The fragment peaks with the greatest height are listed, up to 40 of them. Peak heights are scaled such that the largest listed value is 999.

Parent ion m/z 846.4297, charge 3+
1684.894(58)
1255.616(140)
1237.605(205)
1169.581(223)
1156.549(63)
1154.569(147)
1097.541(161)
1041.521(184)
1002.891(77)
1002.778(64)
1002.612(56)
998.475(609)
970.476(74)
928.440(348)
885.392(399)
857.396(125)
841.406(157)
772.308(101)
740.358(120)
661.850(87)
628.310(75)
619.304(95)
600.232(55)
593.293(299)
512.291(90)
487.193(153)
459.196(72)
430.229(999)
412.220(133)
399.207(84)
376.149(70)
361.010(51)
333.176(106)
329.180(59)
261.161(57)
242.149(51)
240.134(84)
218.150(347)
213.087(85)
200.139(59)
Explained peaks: 200.139: y2-H2O; 213.087: internal-PD; 218.150: y2; 242.149: internal-LGA; 329.180: internal-GTLG; 333.176: y3; 376.149: internal-YPD; 399.207: internal-PMGI; 412.220: y4-H2O; 430.229: y4; 459.196: a4; 487.193: b4; 512.291: internal-PMGIL; 593.293: y5; 619.304: b12-H2O++; 628.310: b12++; 740.358: y6; 772.308: b7; 841.406: y7; 857.396: a8; 885.392: b8; 928.440: y8; 970.476: a9; 998.475: b9; 1041.521: y9; 1097.541: b10; 1154.569: b11; 1169.581: y11; 1237.605: b12-H2O; 1255.616: b12
Ranked matches:
1) YDAHPMGILVGTLGALSTFYPDAK (0.99)
Formula: C117H177N27O34S
Explained intensity: 90%
Bonds covered: 16 of 23
From protein: Citrate synthase (gltA, Q8KBF3)
Location: 134-157
Order taken from the database: Y1-H4, P5-G7, G14-A15, A23-K24

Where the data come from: The material is from Chlorobaculum tepidum TLS. Experimental condition: material: whole cell lysate; time: 20 hours post incubation. The protease used was trypsin. How were the ions fragmented? By HCD.